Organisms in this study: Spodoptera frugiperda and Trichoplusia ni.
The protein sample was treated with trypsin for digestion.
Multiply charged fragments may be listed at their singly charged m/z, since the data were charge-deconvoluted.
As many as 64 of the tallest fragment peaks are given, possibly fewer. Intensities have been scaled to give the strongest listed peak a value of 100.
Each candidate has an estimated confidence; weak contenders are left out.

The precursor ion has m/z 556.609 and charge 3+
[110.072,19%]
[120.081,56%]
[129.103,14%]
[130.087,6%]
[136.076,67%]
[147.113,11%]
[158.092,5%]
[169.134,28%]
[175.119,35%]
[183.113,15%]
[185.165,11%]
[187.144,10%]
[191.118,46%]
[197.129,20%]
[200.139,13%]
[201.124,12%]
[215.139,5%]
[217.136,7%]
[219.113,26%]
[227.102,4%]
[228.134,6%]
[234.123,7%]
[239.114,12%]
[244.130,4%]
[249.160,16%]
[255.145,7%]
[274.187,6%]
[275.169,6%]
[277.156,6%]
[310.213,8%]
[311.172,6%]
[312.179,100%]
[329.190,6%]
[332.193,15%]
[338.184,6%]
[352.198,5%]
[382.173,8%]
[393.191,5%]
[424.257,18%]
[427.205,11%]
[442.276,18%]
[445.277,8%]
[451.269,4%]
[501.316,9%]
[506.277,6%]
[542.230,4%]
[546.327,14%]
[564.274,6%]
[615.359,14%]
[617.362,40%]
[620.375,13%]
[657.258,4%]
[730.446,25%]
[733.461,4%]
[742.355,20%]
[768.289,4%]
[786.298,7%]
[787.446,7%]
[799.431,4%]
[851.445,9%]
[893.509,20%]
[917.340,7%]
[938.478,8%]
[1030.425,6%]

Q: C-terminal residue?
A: Arginine (R).

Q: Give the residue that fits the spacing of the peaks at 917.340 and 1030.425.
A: The spacing of 113.085 matches leucine or isoleucine (L/I), whose residue mass is 113.084.

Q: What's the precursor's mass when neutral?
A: 1666.805 Da, obtained as 3 × (m/z − 1.00728).

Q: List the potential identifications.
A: {"QVTLPVLMEDDN(deam)HR": "99%"}

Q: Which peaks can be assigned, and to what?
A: 175.119 [y1]; 312.179 [y2]; 427.205 [y3]; 542.230 [y4]; 657.258 [y5]; 786.298 [y6]; 917.340 [y7]; 1030.425 [y8]; 228.134 [b2]; 158.092 [y1-NH3]; 768.289 [y6-H2O]; 311.172 [b3-H2O]; 424.257 [b4-H2O]; 620.375 [b6-H2O]; 733.461 [b7-H2O]; 200.139 [a2]; 310.213 [internal-LPV]; 110.072 [Imm-H]

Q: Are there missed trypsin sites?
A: Missed cleavages: none.